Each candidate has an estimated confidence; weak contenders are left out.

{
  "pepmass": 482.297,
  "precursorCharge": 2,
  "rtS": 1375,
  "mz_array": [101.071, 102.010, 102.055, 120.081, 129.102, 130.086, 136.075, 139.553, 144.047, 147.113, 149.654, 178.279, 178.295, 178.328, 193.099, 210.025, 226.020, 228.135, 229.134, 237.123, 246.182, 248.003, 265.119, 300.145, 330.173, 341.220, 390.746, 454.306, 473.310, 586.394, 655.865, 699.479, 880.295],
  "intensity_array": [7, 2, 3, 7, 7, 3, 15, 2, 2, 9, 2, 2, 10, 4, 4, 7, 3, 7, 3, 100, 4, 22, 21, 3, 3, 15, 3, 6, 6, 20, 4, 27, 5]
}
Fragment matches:
- 129.102: y1-H2O
- 130.086: y1-NH3
- 136.075: Imm-Y
- 147.113: y1
- 228.135: internal LN
- 237.123: a2
- 246.182: y2
- 265.119: b2
- 341.220: internal ILN
- 454.306: internal ILNL
- 473.310: y4
- 586.394: y5
- 699.479: y6
Ranking:
1. TYILNLVK: confident, 99%
Molecular formula: C46H78N10O12; Intensity explained: 71%; Measured neutral mass: 962.579 Da; Order taken from the database: T1-Y2, N5-L6

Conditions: The analysed material came from Xenopus laevis. Proteins were subjected to digestion with trypsin. Data were collected on Orbitrap Fusion Lumos.